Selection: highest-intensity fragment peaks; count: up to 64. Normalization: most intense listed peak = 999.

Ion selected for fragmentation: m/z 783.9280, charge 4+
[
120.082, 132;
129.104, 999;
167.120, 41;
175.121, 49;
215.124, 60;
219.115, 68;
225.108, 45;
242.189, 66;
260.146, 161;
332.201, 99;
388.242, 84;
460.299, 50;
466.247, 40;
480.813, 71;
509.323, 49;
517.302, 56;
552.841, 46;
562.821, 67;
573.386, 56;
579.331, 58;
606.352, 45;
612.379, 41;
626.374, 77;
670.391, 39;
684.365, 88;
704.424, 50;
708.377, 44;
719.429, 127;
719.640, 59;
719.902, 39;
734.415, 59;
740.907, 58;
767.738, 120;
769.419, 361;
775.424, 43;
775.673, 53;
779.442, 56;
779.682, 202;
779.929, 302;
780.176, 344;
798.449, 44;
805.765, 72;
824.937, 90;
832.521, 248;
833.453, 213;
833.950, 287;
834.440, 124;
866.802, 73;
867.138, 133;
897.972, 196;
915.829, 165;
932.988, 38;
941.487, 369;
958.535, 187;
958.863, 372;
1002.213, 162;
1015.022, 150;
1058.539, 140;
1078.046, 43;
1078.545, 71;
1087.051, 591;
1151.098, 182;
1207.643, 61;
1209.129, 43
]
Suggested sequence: KMKFALLKGSFSEQGINEFLRELSFGR
Posterior probability: 99%
Also possible: none
Chemical formula: C143H226N38O39S
Theoretical neutral mass: 3131.6590 Da
Precursor error: +7.6 ppm
Intensity explained: 78%
Bonds covered: 21 of 26
Protein: Protein disulfide-isomerase A6 (PDIA6, Q15084)
Protein positions: 366-392
Residues the ladder does not order: N17-E18, F19-R21, S24-G26
Ions assigned: imm F (120.082), y1 (175.121), internal FA (219.115), internal LK (242.189), b2 (260.146), internal FAL (332.201), b3 (388.242), internal KFAL (460.299), y4 (466.247), b8²⁺ (480.813), b9²⁺ (509.323), b4-H2O (517.302), b10²⁺ (552.841), y9²⁺ (562.821), y5 (579.331), b5 (606.352), b11²⁺ (626.374), y11²⁺ (684.365), y6 (708.377), b6 (719.429), b13²⁺ (734.415), y12²⁺ (740.907), y20³⁺ (767.738), y13²⁺ (769.419), prec-NH3⁴⁺ (779.682), prec-NH3⁴⁺ isotope (779.929), prec-NH3⁴⁺ 2nd isotope (780.176), b14²⁺ (798.449), y14-NH3²⁺ (824.937), b7 (832.521), y14²⁺ (833.453), y14²⁺ isotope (833.950), y23³⁺ (866.802), y23³⁺ isotope (867.138), y15²⁺ (897.972), y24³⁺ (915.829), y16²⁺ (941.487), y25³⁺ (958.535), y25³⁺ isotope (958.863), y26³⁺ (1002.213), y17²⁺ (1015.022), y18²⁺ (1058.539), y19-H2O²⁺ (1078.046), y19-NH3²⁺ (1078.545), y19²⁺ (1087.051), y20²⁺ (1151.098), y21²⁺ (1207.643)

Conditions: Source organism: Homo sapiens. Protein cleavage by trypsin. The data were collected using HCD fragmentation.